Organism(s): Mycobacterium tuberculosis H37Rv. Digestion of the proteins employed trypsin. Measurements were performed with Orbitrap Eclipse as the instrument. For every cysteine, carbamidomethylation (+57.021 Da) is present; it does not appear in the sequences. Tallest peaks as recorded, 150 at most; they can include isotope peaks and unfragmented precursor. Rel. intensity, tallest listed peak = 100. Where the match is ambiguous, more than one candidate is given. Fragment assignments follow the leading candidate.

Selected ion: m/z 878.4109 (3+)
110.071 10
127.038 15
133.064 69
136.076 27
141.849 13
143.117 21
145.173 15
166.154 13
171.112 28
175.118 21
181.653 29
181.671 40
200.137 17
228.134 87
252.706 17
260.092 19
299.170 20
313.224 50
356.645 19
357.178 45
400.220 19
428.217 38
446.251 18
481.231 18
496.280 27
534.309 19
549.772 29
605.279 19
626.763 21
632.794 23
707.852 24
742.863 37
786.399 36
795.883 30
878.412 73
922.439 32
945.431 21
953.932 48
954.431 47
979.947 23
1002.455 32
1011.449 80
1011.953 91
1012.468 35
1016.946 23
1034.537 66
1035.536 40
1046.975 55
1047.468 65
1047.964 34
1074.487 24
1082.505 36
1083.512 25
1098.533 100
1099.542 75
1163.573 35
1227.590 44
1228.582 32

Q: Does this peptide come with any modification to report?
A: Yes, report deamidation on N8 and oxidation on M23.

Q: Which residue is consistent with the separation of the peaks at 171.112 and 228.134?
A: Gap: 57.022 | Match: glycine (G) | Residue mass: 57.021

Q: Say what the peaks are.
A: Imm-H 110.071, Imm-Y 136.076, a2 143.117, b2 171.112, y1 175.118, a3 200.137, b3 228.134, internal GGLE 357.178, y4 534.309, y9^2 549.772, y10-H2O^2 605.279, y6 786.399, y13^2 795.883, p^3 878.412, y17-NH3^2 945.431, y17^2 953.932, y17^2 M+1 954.431, y18-H2O^2 1002.455, y18^2 1011.449, y18^2 M+1 1011.953, y9-CH4SO 1034.537, y9-CH4SO M+1 1035.536, y19^2 1046.975, y19^2 M+1 1047.468, y19^2 M+2 1047.964, y20^2 1082.505, y9 1098.533, y9 M+1 1099.542, y10 1227.590

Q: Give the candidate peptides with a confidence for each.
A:
1. IGGLEAAN[Deamidated]GSGDISYEPTNHDLM[Oxidation]VR	98%

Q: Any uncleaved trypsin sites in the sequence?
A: Missed cleavages: none.

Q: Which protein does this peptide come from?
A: 2-oxoglutarate oxidoreductase subunit KorA (korA, O53182), residues 479 to 503.

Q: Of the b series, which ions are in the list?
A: b2 and b3.

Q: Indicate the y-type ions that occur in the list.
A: y1, y4, y6, y9, y10, y13, y17, y18, y19 and y20.